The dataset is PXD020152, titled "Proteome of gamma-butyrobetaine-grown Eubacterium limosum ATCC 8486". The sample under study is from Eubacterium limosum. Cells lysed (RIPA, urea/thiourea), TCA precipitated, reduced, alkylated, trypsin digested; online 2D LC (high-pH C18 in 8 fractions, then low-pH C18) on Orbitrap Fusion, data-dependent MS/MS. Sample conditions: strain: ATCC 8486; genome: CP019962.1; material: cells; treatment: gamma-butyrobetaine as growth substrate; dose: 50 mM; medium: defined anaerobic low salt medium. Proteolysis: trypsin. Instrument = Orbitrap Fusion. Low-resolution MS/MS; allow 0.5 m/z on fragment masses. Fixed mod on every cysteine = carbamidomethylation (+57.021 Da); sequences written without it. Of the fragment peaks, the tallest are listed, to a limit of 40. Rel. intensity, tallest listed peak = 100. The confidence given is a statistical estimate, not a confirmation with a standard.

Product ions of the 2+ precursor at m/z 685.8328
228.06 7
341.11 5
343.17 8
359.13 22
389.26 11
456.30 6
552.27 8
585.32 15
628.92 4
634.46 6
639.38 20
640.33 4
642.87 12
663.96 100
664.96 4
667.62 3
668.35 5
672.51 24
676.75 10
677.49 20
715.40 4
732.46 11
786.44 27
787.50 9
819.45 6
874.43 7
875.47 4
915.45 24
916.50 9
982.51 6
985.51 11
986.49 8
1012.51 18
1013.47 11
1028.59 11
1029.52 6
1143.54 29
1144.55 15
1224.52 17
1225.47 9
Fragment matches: 389.26 [y3 +NQK] | 552.27 [y4 +Y] | 639.38 [y5 +S] | 786.44 [y6 +F] | 915.45 [y7 +E] | 1028.59 [y8 +L] | 1143.54 [y9 +D] | 628.92 [y10++ +L] | 228.06 [b2 +NL] | 343.17 [b3 +D] | 456.30 [b4 +L] | 585.32 [b5 +E] | 732.46 [b6 +F] | 819.45 [b7 +S] | 982.51 [b8 +Y] | 1224.52 [b10 +NQ] | 715.40 [b6-NH3] | 676.75 [prec-H2O++] | 640.33 [y5 iso1] | 787.50 [y6 iso1] | 916.50 [y7 iso1] | 1029.52 [y8 iso1] | 1144.55 [y9 iso1] | 1225.47 [b10 iso1]
Proposed sequence: NLDLEFSYNQK
Assignment confidence: very high
Other possibilities: -
Modifications: none
Elemental formula: C61H91N15O21
Theoretical neutral mass: 1369.6514 Da
Error: -0.3 ppm
Bonds covered: 9 of 10
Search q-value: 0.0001
From protein: choloylglycine hydrolase (B2M23_16225, A0AAC9QWC4)
Residues: 17-27
Species: Eubacterium limosum
Order taken from the database: N9-Q10